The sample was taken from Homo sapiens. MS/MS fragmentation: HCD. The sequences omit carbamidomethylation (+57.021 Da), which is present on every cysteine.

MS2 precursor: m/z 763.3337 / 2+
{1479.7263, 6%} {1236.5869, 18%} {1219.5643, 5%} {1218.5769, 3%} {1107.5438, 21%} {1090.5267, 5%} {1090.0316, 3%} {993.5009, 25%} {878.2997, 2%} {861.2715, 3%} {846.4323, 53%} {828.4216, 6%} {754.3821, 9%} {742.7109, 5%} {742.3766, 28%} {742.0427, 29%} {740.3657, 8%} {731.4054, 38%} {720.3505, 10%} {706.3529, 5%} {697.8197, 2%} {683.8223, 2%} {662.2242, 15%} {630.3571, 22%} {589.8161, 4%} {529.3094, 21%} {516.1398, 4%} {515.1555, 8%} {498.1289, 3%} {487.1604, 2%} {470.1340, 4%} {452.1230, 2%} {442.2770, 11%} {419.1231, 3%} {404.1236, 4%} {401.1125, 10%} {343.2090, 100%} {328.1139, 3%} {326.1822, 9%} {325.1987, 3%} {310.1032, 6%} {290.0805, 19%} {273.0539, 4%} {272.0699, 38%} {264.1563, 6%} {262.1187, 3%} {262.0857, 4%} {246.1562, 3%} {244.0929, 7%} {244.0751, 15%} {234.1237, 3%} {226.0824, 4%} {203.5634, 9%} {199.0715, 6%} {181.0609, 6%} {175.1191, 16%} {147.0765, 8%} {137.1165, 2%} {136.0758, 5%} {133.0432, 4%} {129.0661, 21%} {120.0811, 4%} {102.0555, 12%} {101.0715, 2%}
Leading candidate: ECENFDTTSVPAR
Confidence in the match: 99%
PTMs: only the fixed ones
Elemental formula: C62H96N18O25S
Calculated mass: 1524.6515 Da
Mass error: +0.9 ppm
Explained intensity: 70%
Bond coverage: 11 of 12
Precursor neutral mass: 1524.653 Da
Residues the ladder does not order: E1-C2
Peak identities:
y3 343.2090
y8 846.4323
y7 731.4054
b2-H2O 272.0699
y9 993.5009
y6 630.3571
y10 1107.5438
y5 529.3094
b2 290.0805
y11 1236.5869
y1 175.1191
b5-H2O 662.2242
a1 102.0555
y4 442.2770
b3-H2O 401.1125
y3-NH3 326.1822
b4-H2O 515.1555
internal EN 244.0929
y8-H2O 828.4216
y10-NH3 1090.5267
y11-NH3 1219.5643
a2 262.0857
b4-NH3 516.1398
imm(C(cam)) 133.0432
internal CEN 404.1236
internal EN-H2O 226.0824
imm(F) 120.0811
b3 419.1231
y2 246.1562
internal NF 262.1187
internal NF-CO 234.1237
y11-H2O 1218.5769
y3-H2O 325.1987
b7-H2O 878.2997